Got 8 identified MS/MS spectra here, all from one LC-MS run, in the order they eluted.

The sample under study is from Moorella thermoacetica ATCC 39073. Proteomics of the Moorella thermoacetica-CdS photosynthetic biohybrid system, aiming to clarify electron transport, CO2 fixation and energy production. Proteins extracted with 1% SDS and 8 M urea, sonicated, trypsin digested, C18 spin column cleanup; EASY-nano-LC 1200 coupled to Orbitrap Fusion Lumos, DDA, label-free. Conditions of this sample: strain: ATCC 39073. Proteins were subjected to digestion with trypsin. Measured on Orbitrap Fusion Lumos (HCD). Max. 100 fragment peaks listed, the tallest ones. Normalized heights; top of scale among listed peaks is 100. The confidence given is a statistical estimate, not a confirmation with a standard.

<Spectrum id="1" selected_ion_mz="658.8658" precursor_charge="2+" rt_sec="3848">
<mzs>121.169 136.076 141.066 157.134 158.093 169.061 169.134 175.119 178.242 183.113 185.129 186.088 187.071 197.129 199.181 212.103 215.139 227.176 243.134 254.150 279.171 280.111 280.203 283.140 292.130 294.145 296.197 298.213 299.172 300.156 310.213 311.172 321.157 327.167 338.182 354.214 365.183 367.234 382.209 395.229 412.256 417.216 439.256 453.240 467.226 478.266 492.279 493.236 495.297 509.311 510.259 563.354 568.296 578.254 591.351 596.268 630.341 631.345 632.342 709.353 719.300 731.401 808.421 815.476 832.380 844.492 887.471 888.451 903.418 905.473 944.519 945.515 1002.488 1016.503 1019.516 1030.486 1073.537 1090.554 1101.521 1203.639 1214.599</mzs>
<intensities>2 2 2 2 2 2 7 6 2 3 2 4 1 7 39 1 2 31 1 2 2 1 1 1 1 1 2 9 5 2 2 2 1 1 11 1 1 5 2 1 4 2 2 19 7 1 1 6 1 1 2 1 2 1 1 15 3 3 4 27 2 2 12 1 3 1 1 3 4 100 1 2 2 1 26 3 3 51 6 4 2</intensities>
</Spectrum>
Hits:
1. LLANPVIEEYR - high
Chemical formula: C60H97N15O18
Monoisotopic mass: 1315.7136 Da
Bonds covered: 10 of 10
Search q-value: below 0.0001
Precursor neutral mass: 1315.717 Da
Order not shown by the fragments: none
Fragment ions:
ion	m/z
y1	175.119
y2	338.182
y3	467.226
y4	596.268
y5	709.353
y6	808.421
y7	905.473
y7 2+	453.240
y8	1019.516
y8 2+	510.259
y9	1090.554
y10	1203.639
b2	227.176
b3	298.213
b4	412.256
b5	509.311
y1-NH3	158.093
y2-NH3	321.157
y4-H2O	578.254
y7-H2O	887.471
y7-NH3	888.451
y8-NH3	1002.488
y9-NH3	1073.537
b3-H2O	280.203
b4-NH3	395.229
b5-NH3	492.279
b6-NH3	591.351
a2	199.181
internal LA-CO	157.134
internal PV-CO	169.134
internal LA	185.129
internal AN	186.088
internal PV	197.129
internal NP	212.103
internal IE-CO	215.139
internal IE	243.134
internal ANP	283.140
internal LAN	299.172
internal PVI	310.213
internal NPV	311.172
internal ANPV	382.209
internal PVIE	439.256
internal PVIEE	568.296
imm(Y)	136.076

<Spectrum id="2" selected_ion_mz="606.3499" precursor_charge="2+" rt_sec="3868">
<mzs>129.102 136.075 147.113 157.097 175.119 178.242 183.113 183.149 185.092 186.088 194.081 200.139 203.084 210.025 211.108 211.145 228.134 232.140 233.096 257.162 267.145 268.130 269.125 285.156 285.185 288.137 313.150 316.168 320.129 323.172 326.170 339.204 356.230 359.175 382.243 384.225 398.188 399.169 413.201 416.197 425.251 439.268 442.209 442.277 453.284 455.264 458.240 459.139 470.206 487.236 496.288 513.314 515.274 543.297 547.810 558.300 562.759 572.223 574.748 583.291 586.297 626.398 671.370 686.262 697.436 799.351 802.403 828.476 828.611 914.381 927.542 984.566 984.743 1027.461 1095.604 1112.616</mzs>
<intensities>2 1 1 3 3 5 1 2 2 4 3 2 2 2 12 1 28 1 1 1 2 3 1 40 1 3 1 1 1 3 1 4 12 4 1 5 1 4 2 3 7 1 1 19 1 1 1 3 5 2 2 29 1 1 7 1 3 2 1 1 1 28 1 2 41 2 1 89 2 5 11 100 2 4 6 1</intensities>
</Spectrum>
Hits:
1. VQGVMAIAPLGR - high
Chemical formula: C53H94N16O14S
Monoisotopic mass: 1210.6856 Da
Bonds covered: 10 of 11
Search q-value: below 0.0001
Precursor neutral mass: 1210.685 Da
Order not shown by the fragments: P9-L10
Fragment ions:
ion	m/z
y1	175.119
y2	232.140
y4	442.277
y5	513.314
y6	626.398
y7	697.436
y8	828.476
y9	927.542
y10	984.566
y11	1112.616
b2	228.134
b3	285.156
b4	384.225
b6	586.297
y4-NH3	425.251
y5-NH3	496.288
y11-NH3	1095.604
b2-NH3	211.108
b3-H2O	267.145
b3-NH3	268.130
a2	200.139
a3	257.162
a4	356.230
internal GV-CO	129.102
internal GV	157.097
internal PL-CO	183.149
internal QG	186.088
internal MA	203.084
internal PL	211.145
internal GVM	288.137
internal MAI	316.168
internal APLG	339.204
internal GVMA	359.175
internal QGVM	416.197

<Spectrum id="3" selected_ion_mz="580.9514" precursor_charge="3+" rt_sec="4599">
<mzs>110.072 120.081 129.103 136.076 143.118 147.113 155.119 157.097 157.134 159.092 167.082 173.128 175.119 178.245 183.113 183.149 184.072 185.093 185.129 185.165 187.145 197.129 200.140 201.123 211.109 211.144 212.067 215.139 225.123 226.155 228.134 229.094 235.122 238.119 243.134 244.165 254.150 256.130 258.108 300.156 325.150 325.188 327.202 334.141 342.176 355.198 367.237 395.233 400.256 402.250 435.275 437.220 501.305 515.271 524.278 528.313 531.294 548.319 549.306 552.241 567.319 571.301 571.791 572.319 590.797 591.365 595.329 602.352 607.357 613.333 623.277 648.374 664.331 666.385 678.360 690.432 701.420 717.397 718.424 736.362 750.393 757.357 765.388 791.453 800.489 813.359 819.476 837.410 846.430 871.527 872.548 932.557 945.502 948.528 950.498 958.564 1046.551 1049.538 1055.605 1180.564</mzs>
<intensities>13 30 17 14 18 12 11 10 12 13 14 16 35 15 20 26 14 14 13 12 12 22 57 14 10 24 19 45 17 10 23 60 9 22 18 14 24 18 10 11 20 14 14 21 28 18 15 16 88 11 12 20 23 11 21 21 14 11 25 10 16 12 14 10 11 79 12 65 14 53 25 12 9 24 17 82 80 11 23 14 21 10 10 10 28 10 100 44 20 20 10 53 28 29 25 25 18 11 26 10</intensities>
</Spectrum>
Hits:
1. NLDAFMDAIHPGGGTPK - high
Chemical formula: C76H117N21O24S
Monoisotopic mass: 1739.8301 Da
Bonds covered: 8 of 16
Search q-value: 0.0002
Protein's organism: Moorella thermoacetica
Precursor neutral mass: 1739.832 Da
Order not shown by the fragments: N1-L2, D3-A4, D7-I9, P11-T15
Fragment ions:
ion	m/z
y1	147.113
y2	244.165
y7	613.333
y8	750.393
y11	1049.538
y12	1180.564
y12 2+	590.797
y13 2+	664.331
y15 2+	757.357
b2	228.134
y1-H2O	129.103
y2-H2O	226.155
y3-H2O	327.202
y7-H2O	595.329
y9-NH3	846.430
b2-NH3	211.109
b3-H2O	325.150
a2	200.140
imm(H)	110.072
imm(F)	120.081
Another precursor seems to contribute: NNLEVGVLFR [z=2] - y1 175.119, b2 229.094, b3 342.176, y3 435.275, y5 591.365, y6 690.432, y7 819.476, y8 932.557

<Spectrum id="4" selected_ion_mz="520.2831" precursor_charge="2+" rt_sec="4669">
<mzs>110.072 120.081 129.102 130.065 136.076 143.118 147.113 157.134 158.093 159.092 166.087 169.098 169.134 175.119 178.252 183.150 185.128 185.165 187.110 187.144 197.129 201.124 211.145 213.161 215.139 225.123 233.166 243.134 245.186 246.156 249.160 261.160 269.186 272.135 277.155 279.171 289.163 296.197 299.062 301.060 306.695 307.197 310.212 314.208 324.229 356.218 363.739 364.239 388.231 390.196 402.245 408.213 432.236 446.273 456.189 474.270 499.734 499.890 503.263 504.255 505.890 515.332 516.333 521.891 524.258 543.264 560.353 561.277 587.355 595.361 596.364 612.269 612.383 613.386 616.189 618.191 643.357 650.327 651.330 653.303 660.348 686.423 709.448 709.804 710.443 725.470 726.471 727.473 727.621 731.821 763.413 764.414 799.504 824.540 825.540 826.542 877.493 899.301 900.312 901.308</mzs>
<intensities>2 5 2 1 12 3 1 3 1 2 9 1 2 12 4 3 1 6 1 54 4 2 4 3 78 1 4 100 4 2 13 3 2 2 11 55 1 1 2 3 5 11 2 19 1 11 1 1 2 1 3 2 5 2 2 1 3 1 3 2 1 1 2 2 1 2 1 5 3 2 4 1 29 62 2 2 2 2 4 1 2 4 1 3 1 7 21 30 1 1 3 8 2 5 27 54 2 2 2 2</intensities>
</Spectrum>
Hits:
1. YLLFDVNR - fairly high
Chemical formula: C49H74N12O13
Monoisotopic mass: 1038.5498 Da
Bonds covered: 6 of 7
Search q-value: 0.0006
Precursor neutral mass: 1038.552 Da
Order not shown by the fragments: Y1-L2
Fragment ions:
ion	m/z
y1	175.119
y2	289.163
y3	388.231
y4	503.263
y5	650.327
y6	763.413
b2	277.155
y1-NH3	158.093
y2-NH3	272.135
a2	249.160
imm(F)	120.081
imm(Y)	136.076
Another precursor seems to contribute: TLVLPLINR [z=2] - b2 215.139, b3 314.208, y3 402.245, y4 515.332, y5 612.383, y6 725.470, y7 824.540

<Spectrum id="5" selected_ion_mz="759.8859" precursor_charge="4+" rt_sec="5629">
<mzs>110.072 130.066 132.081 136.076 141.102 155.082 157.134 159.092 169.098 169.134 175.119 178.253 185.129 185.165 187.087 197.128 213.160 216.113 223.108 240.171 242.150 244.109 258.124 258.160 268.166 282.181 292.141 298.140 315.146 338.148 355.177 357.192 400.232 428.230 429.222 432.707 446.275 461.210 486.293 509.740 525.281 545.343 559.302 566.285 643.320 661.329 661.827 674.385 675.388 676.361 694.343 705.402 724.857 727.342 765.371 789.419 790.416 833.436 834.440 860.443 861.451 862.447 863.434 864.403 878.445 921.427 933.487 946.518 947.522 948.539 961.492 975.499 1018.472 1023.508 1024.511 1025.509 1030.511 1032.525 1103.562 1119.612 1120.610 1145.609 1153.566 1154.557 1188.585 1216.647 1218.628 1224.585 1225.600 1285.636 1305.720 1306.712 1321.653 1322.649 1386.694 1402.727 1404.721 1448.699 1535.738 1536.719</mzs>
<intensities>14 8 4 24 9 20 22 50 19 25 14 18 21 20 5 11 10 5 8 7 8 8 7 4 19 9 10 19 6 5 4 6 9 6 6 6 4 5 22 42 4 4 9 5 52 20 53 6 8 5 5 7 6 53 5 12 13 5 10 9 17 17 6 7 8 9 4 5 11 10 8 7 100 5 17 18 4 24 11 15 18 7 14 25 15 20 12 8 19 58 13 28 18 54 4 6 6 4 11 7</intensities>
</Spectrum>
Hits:
1. IAGWLAEHPAVAWVSYPGLPGHPYYER - high
Chemical formula: C146H202N36O36
Monoisotopic mass: 3035.5082 Da
Bonds covered: 18 of 26
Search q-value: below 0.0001
Protein's organism: Moorella thermoacetica
Precursor neutral mass: 3035.514 Da
Order not shown by the fragments: I1-A2, L5-H8, A10-V11, P23-E26
Fragment ions:
ion	m/z
y1	175.119
y5	727.342
y6	864.403
y6 2+	432.707
y7	921.427
y7 2+	461.210
y8	1018.472
y8 2+	509.740
y9 2+	566.285
y10	1188.585
y11	1285.636
y11 2+	643.320
y11 3+	429.222
y12	1448.699
y12 2+	724.857
y13	1535.738
b2	185.129
b3	242.150
b4	428.230
b8	878.445
b9	975.499
b11	1145.609
b12	1216.647
b13	1402.727
b8-H2O	860.443
a2	157.134
a4	400.232
internal PA-CO	141.102
internal PG	155.082
internal PA	169.098
internal GW-CO	216.113
internal GW	244.109
internal AW	258.124
internal PAV	268.166
internal PGH	292.141
internal AGW	315.146
internal AEH	338.148
internal GWL	357.192
internal PAVAW	525.281
internal PGLPGH	559.302
imm(H)	110.072
imm(Y)	136.076
imm(W)	159.092

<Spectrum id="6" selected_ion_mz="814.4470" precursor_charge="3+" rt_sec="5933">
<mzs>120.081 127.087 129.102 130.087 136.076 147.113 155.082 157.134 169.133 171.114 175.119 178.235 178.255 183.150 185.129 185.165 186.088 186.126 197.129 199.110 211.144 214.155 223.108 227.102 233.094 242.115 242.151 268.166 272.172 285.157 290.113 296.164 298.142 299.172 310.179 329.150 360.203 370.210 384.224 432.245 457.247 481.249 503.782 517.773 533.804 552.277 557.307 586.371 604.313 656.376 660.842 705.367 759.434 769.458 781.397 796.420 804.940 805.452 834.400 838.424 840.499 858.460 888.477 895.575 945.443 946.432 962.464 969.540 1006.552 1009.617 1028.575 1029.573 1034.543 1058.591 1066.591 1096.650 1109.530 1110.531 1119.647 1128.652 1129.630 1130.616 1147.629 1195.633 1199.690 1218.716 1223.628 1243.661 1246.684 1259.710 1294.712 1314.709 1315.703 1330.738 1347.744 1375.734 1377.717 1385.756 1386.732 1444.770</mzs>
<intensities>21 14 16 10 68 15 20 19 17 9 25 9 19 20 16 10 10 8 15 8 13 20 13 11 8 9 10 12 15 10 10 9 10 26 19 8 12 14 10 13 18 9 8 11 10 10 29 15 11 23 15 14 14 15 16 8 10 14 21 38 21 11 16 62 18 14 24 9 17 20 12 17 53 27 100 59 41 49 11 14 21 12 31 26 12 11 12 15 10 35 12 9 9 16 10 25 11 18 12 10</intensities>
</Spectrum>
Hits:
1. RFNSLYGPVLVEPEALVGEVPR - high
Chemical formula: C112H177N29O32
Monoisotopic mass: 2440.3114 Da
Bonds covered: 14 of 21
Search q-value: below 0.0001
Protein's organism: Moorella thermoacetica
Precursor neutral mass: 2440.319 Da
Order not shown by the fragments: R1-Y6, P8-V9, G18-E19
Fragment ions:
ion	m/z
y1	175.119
y2	272.172
y3 2+	186.126
y5	557.307
y6	656.376
y7	769.458
y8	840.499
y9	969.540
y10	1066.591
y10 2+	533.804
y11	1195.633
y12	1294.712
b6	781.397
b7	838.424
b9	1034.543
b9 2+	517.773
b10	1147.629
b11	1246.684
b12	1375.734
b10-H2O	1129.630
b10-NH3	1130.616
a9	1006.552
a12	1347.744
internal PEA	298.142
imm(F)	120.081
imm(Y)	136.076
Another precursor seems to contribute: AINAYSNPLVLIAGGR [z=2] - b2 185.129, b3 299.172, b4 370.210, y6 586.371, y9 895.575, y10 1009.617, y11 1096.650, y12 1259.710

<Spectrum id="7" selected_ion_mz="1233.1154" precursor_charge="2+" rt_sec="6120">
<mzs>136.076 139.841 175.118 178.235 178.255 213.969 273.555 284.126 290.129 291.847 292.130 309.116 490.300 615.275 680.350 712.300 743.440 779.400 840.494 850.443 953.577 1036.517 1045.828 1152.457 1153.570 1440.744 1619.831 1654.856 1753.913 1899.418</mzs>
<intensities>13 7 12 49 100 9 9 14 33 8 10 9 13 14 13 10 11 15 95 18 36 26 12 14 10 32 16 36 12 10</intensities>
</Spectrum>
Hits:
1. SFADYQVTINEEDLPPGVTLTR - fairly high
Chemical formula: C109H169N27O38
Monoisotopic mass: 2464.2122 Da
Bonds covered: 8 of 21
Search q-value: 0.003
Precursor neutral mass: 2464.216 Da
Order not shown by the fragments: S1-Q6, T8-I9, N10-D13, P16-V18, T19-T21
Fragment ions:
ion	m/z
y1	175.118
y4	490.300
y7	743.440
y8	840.494
y9	953.577
y13	1440.744
y15	1654.856
y16	1753.913
b6	712.300
internal YQ	292.130
imm(Y)	136.076

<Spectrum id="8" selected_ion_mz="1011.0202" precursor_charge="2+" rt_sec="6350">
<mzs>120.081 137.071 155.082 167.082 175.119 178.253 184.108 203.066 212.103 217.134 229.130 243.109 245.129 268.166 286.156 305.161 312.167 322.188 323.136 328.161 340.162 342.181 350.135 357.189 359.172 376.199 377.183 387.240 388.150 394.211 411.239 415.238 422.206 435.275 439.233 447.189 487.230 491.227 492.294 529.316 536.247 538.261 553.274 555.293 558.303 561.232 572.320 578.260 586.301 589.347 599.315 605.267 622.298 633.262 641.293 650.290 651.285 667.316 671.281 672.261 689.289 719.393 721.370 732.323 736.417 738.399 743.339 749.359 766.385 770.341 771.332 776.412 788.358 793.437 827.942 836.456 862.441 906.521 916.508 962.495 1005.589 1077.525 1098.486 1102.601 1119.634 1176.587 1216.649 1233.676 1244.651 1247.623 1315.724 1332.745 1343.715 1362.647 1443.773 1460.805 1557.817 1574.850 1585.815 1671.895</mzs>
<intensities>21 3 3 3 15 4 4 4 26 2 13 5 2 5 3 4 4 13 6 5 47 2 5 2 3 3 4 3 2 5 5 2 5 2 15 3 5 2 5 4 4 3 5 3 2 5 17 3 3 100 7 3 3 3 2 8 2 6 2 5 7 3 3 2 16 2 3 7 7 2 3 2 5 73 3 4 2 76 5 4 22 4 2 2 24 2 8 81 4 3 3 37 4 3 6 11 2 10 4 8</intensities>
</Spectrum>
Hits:
1. SDFPNQVNNVLGFPGIFR - high
Chemical formula: C93H137N25O26
Monoisotopic mass: 2020.0167 Da
Bonds covered: 16 of 17
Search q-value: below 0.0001
Precursor neutral mass: 2020.026 Da
Order not shown by the fragments: S1-D2
Fragment ions:
ion	m/z
y1	175.119
y2	322.188
y3	435.275
y4	492.294
y5	589.347
y6	736.417
y7	793.437
y8	906.521
y9	1005.589
y10	1119.634
y11	1233.676
y12	1332.745
y13	1460.805
y14	1574.850
y15	1671.895
y15 2+	836.456
b2	203.066
b3	350.135
b4	447.189
b5	561.232
b6	689.289
b7	788.358
y2-NH3	305.161
y5-NH3	572.320
y6-NH3	719.393
y7-NH3	776.412
y10-NH3	1102.601
y11-NH3	1216.649
y12-NH3	1315.724
y13-NH3	1443.773
y14-NH3	1557.817
y15-NH3 2+	827.942
b6-H2O	671.281
b6-NH3	672.261
b7-H2O	770.341
b7-NH3	771.332
b10-NH3	1098.486
internal PG	155.082
internal PN-CO	184.108
internal PN	212.103
internal FP-CO	217.134
internal NQ	243.109
internal FP	245.129
internal PGI	268.166
internal VNN	328.161
internal PNQ	340.162
internal FPN	359.172
internal LGFP	415.238
internal PNQV	439.233
internal FPNQ	487.230
internal PNQVN	553.274
internal PNQVNN	667.316
imm(F)	120.081
Another precursor seems to contribute: VWELMDAVDSYIPTPER [z=2] - b2 286.156, y5 599.315, y8 962.495, y9 1077.525, y10 1176.587, y11 1247.623, y12 1362.647